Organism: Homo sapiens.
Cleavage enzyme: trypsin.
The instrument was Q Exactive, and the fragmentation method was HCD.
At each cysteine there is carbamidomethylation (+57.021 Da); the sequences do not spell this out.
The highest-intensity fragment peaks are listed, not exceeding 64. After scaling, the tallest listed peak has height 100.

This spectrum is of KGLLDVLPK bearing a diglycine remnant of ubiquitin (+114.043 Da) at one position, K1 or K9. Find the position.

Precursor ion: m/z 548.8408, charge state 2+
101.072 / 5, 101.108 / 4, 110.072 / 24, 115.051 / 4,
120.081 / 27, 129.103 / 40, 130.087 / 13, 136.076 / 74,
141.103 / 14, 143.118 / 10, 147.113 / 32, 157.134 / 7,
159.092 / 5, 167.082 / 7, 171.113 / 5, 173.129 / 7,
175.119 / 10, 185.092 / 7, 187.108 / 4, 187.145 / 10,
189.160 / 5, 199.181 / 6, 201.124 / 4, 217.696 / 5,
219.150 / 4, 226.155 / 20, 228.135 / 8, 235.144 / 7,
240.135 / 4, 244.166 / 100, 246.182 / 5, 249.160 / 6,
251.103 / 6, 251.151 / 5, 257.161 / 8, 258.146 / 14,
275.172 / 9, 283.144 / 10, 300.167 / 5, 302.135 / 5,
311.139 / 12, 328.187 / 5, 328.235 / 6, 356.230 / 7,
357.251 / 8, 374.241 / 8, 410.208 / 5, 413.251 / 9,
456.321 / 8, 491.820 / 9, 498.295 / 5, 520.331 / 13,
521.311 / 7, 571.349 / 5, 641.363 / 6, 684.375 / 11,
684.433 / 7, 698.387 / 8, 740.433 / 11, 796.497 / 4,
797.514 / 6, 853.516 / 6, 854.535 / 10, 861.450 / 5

The site is K1, that is, K(+114.04)GLLDVLPK. Fits K1, not K9: y1 at 147.113, y2 at 244.166 and b6 at 740.433.

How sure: almost certain
Fragment matches: {"244.17": "y2", "129.10": "y1-H2O", "147.11": "y1", "226.16": "y2-H2O", "130.09": "y1-NH3", "740.43": "b6", "283.14": "b2-NH3", "854.54": "y8", "413.25": "b3", "357.25": "y3", "456.32": "y4", "684.43": "y6", "853.52": "b7", "797.51": "y7", "641.36": "b5", "300.17": "b2", "571.35": "y5", "328.19": "LDV internal", "101.11": "imm(K)"}